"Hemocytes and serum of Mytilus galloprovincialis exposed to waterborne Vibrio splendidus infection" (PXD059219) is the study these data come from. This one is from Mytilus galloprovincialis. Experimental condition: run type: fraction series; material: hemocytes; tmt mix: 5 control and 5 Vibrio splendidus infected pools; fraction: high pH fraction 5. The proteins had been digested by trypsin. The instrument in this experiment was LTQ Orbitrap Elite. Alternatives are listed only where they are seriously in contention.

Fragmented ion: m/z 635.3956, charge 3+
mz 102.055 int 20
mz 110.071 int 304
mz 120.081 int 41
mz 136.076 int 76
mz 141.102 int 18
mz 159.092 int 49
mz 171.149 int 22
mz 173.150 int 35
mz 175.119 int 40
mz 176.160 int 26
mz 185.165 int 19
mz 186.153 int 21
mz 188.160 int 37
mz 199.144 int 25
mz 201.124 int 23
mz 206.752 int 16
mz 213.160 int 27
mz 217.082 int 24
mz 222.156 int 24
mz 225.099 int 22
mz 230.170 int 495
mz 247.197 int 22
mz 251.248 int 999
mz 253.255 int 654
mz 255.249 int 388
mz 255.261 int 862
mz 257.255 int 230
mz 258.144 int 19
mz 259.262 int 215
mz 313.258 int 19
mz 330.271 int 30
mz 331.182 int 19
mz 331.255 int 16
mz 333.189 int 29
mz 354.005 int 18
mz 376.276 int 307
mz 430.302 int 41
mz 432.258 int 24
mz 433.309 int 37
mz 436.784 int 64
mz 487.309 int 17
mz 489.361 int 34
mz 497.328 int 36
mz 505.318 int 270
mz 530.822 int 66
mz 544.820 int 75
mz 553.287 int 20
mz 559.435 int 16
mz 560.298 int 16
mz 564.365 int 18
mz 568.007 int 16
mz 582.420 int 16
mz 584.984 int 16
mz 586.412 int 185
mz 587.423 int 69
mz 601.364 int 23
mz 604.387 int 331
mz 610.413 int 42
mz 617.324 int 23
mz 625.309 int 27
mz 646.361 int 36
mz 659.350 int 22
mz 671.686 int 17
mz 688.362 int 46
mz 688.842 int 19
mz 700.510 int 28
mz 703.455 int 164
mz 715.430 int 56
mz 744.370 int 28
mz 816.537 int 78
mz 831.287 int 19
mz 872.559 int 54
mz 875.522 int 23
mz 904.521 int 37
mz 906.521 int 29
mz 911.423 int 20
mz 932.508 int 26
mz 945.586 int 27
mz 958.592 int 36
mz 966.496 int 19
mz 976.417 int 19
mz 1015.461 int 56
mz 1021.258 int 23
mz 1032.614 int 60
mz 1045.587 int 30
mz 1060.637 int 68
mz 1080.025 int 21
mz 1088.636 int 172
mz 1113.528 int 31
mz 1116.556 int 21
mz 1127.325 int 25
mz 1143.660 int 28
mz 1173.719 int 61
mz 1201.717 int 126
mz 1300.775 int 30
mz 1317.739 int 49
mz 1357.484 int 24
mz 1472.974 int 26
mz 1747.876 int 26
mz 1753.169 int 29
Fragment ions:
102.055  immonium E
230.170  whole tag
376.276  y1
436.784  b4^2+
487.309  y2-18
505.318  y2
544.820  b6^2+
559.435  a1
587.423  b1
601.364  b7^2+
604.387  y3
700.510  b2
703.455  y4
816.537  y5
872.559  b4
945.586  y6
1032.614  y7
1060.637  a6
1088.636  b6
1173.719  a7
1201.717  b7
1317.739  y10
Interpretation: (+229.16)-K(+229.16)IGDSELVVEK(+229.16)
P(correct): 0.99
Precursor error: +2.7 ppm | Intensity explained: 31% | Bonds covered: 9 of 10 | Protein match: Nucleolin (MGAL_10B047439, A0A8B6EPX2) | Position in protein: 289-299 | Stretches of unproven order: G3-D4